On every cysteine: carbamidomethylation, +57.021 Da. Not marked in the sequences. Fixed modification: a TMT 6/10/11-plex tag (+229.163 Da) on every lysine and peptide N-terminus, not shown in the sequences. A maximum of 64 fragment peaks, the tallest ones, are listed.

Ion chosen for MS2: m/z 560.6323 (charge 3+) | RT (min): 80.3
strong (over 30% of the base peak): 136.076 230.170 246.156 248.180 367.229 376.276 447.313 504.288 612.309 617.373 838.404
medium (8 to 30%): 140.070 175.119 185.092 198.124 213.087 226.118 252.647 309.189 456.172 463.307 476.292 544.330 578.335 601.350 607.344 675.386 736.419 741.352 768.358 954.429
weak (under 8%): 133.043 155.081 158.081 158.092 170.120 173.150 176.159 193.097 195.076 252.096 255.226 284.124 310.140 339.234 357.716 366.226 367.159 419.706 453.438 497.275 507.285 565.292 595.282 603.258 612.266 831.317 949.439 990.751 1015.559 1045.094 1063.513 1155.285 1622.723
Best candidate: HHLPQPEGPPDAR, 0.99
Mods: only the fixed ones
Molecular formula: C71[13C]4H115N22[15N]O21
Calculated mass: 1678.8742 Da
Share of listed intensity explained: 55%
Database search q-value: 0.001
Protein match: Protein Shroom2 (SHROOM2, Q13796)
Position in protein: 518-530
Neutral mass: 1678.875 Da
Residues the ladder does not order: G8-D11
Fragment assignments:
m/z 155.081: int(GP)
m/z 158.092: y1-NH3
m/z 175.119: y1
m/z 185.092: int(PD-CO)
m/z 198.124: int(PQ-CO)
m/z 213.087: int(PD)
m/z 226.118: int(PQ)
m/z 230.170: intact tag
m/z 246.156: y2
m/z 252.647: b2(2+)
m/z 284.124: int(PEG)
m/z 309.189: b3(2+)
m/z 310.140: int(PPD)
m/z 339.234: a1
m/z 357.716: b4(2+)
m/z 367.159: int(GPPD)
m/z 367.229: b1
m/z 419.706: y8(2+)
m/z 476.292: a2
m/z 504.288: b2
m/z 595.282: y6-NH3
m/z 612.309: y6
m/z 617.373: b3
m/z 741.352: y7
m/z 838.404: y8
m/z 949.439: y9-NH3
m/z 1063.513: y10

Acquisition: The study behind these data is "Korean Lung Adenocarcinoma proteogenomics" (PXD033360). The sample originates from Homo sapiens. Conditions of this sample: material: lung tissue; clinical group: never-smoker lung adenocarcinoma without EGFR or ALK alteration; extract: tryptic peptides, high-pH reversed-phase fraction, global proteome; fraction: 22. Enzyme: trypsin. The peptide ions were fragmented by HCD; the mass spectrometer was Q Exactive.